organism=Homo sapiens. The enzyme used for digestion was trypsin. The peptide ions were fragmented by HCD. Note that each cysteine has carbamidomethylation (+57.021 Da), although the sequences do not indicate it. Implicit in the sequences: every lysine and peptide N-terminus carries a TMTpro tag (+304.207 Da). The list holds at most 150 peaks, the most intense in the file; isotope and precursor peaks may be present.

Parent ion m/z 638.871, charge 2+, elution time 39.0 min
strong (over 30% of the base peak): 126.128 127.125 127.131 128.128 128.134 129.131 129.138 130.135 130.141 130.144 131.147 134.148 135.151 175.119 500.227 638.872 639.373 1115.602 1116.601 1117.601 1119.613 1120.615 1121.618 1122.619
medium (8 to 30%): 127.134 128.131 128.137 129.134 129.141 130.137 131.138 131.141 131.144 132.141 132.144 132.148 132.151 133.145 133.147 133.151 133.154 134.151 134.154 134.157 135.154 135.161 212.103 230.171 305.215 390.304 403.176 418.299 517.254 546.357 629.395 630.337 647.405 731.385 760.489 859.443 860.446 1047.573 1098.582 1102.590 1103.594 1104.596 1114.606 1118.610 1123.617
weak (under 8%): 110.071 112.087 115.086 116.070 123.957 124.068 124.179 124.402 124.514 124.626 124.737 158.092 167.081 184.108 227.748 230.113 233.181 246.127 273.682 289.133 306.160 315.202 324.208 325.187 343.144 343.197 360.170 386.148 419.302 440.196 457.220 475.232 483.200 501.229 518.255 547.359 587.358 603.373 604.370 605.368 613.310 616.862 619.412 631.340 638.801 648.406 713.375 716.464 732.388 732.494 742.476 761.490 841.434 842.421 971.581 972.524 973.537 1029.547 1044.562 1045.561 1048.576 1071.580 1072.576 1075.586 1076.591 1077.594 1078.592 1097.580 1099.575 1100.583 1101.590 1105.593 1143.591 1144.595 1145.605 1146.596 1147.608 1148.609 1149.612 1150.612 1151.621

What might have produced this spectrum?
IQTLPNMR
How sure: very high, 99%
Lower-ranked matches: nothing close

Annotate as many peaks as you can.
638.872,precursor 2+
128.128,tag reporter
130.135,tag reporter
130.141,tag reporter
127.131,tag reporter
639.373,precursor 2+ M+1
129.138,tag reporter
129.131,tag reporter
127.125,tag reporter
500.227,y4-NH3
128.134,tag reporter
126.128,tag reporter
130.144,tag reporter
175.119,y1
134.148,tag reporter
131.147,tag reporter
135.151,tag reporter
131.141,tag reporter
128.137,tag reporter
128.131,tag reporter
129.134,tag reporter
132.141,tag reporter
647.405,b3
132.148,tag reporter
129.141,tag reporter
517.254,y4
133.145,tag reporter
133.151,tag reporter
418.299,b1
760.489,b4
130.137,tag reporter
859.443,y7
131.144,tag reporter
127.134,tag reporter
134.154,tag reporter
131.138,tag reporter
135.161,tag reporter
546.357,b2
133.154,tag reporter
132.151,tag reporter
390.304,a1
134.157,tag reporter
133.147,tag reporter
135.154,tag reporter
132.144,tag reporter
134.151,tag reporter
305.215,intact tag
731.385,y6
630.337,y5
860.446,y7 M+1
403.176,y3-NH3
629.395,b3-H2O
306.160,y2
732.494,a4
971.581,b6
158.092,y1-NH3
343.144,int(PNM)
289.133,y2-NH3
742.476,b4-H2O
501.229,y4-NH3 M+1
112.087,R-NH3 immonium
842.421,y7-NH3
761.490,b4 M+1
648.406,b3 M+1
613.310,y5-NH3
325.187,int(LPN)
518.255,y4 M+1
732.388,y6 M+1
631.340,y5 M+1
841.434,y7-H2O
419.302,b1 M+1
619.412,a3
343.197,int(QTL)
547.359,b2 M+1
713.375,y6-H2O